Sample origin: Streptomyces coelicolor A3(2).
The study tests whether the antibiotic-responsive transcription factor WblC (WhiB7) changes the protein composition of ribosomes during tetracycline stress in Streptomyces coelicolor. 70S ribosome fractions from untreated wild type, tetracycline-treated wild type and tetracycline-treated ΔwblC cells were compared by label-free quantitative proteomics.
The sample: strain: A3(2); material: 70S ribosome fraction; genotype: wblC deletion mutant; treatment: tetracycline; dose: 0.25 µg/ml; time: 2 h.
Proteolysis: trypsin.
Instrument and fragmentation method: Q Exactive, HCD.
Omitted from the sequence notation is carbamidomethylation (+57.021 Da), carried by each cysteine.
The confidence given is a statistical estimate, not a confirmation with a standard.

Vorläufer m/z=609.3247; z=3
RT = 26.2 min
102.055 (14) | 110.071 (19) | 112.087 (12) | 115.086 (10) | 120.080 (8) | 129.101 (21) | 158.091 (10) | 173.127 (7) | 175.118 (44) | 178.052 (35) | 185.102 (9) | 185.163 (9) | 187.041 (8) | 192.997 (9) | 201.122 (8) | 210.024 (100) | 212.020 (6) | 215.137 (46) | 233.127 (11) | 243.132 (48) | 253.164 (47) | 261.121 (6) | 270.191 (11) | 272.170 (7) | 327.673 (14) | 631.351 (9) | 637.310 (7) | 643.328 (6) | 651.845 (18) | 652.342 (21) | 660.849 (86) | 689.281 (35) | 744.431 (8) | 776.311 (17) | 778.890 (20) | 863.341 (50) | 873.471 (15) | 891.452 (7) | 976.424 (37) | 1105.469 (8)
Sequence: IRPYTLEVAEGHRER [90%]
Monoisotopic mass: 1824.9595 Da
Precursor error: -3.9 ppm
Intensity explained: 27%
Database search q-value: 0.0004
Taxon: Streptomyces coelicolor
Measured neutral mass: 1824.952 Da
Peaks accounted for:
102.06,immonium E
110.07,immonium H
112.09,immonium R-NH3
158.09,y1-NH3
175.12,y1
253.16,b2-NH3
270.19,b2
327.67,y5++
631.35,b5
637.31,y5-NH3
744.43,b6
778.89,y13++
873.47,b7